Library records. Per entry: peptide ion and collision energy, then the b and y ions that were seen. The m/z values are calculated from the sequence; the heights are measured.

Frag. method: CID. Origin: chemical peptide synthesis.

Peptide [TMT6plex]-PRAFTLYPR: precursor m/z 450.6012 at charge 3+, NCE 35
mz=136.589 int=4 = y2^2
mz=175.119 int=9 = y1
mz=242.166 int=22 = b2^2
mz=272.172 int=16 = y2
mz=274.663 int=1 = y4^2
mz=277.684 int=4 = b3^2
mz=325.187 int=2 = y5^2
mz=351.218 int=4 = b4^2
mz=398.721 int=3 = y6^2
mz=401.742 int=14 = b5^2
mz=434.240 int=6 = y7^2
mz=435.235 int=34 = y3
mz=458.284 int=28 = b6^2
mz=512.290 int=2 = y8^2
mz=539.816 int=45 = b7^2
mz=548.319 int=100 = y4
mz=554.361 int=1 = b3
mz=588.342 int=14 = b8^2
mz=649.367 int=17 = y5
mz=701.430 int=1 = b4
mz=796.435 int=5 = y6
mz=802.477 int=3 = b5
mz=867.472 int=5 = y7
mz=915.561 int=9 = b6
mz=1078.625 int=2 = b7

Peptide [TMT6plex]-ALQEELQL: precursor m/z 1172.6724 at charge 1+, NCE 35
mz=414.291 int=6 = b2
mz=542.350 int=13 = b3
mz=671.393 int=22 = b4
mz=800.435 int=67 = b5
mz=872.472 int=1 = y7
mz=913.519 int=72 = b6
mz=1041.578 int=100 = b7

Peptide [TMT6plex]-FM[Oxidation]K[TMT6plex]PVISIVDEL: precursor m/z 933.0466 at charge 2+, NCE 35
mz=376.171 int=2 = y3
mz=377.239 int=2 = b1
mz=524.274 int=3 = b2
mz=595.872 int=13 = b6^2
mz=639.388 int=26 = b7^2
mz=675.356 int=2 = y6
mz=695.930 int=30 = b8^2
mz=745.464 int=35 = b9^2
mz=788.440 int=3 = y7
mz=802.978 int=70 = b10^2
mz=867.499 int=100 = b11^2
mz=881.532 int=6 = b3
mz=887.508 int=2 = y8
mz=984.561 int=2 = y9
mz=1077.653 int=4 = b5
mz=1190.737 int=6 = b6
mz=1277.769 int=2 = b7
mz=1341.819 int=2 = y10
mz=1390.853 int=2 = b8
mz=1488.854 int=1 = y11
mz=1489.922 int=1 = b9

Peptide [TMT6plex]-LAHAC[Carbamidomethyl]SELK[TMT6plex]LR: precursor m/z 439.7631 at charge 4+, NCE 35
mz=175.119 int=4 = y1
mz=276.179 int=41 = b3^2
mz=288.203 int=1 = y2
mz=311.697 int=8 = b4^2
mz=323.234 int=1 = y3^2
mz=343.254 int=5 = b1
mz=378.888 int=4 = y7^3
mz=379.776 int=14 = y4^2
mz=391.713 int=7 = b5^2
mz=402.567 int=9 = y8^3
mz=414.291 int=45 = b2
mz=444.297 int=2 = y5^2
mz=448.254 int=3 = y9^3
mz=471.933 int=2 = y10^3
mz=487.813 int=25 = y6^2
mz=490.283 int=27 = b9^3
mz=499.750 int=3 = b7^2
mz=527.978 int=4 = b10^3
mz=551.350 int=16 = b3
mz=556.292 int=2 = b8^2
mz=567.829 int=34 = y7^2
mz=603.347 int=100 = y8^2
mz=622.387 int=2 = b4
mz=671.877 int=1 = y9^2
mz=707.395 int=1 = y10^2

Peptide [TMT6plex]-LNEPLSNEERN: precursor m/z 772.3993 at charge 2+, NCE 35
mz=289.162 int=10 = y2
mz=343.254 int=22 = b1
mz=418.204 int=37 = y3
mz=457.297 int=24 = b2
mz=547.247 int=5 = y4
mz=586.340 int=100 = b3
mz=601.276 int=5 = y10^2
mz=661.290 int=7 = y5
mz=683.393 int=12 = b4
mz=706.373 int=85 = b10^2
mz=748.322 int=15 = y6
mz=796.477 int=29 = b5
mz=861.406 int=2 = y7
mz=883.509 int=17 = b6
mz=958.459 int=83 = y8
mz=997.552 int=15 = b7
mz=1087.501 int=12 = y9
mz=1126.594 int=56 = b8
mz=1201.544 int=32 = y10
mz=1255.637 int=27 = b9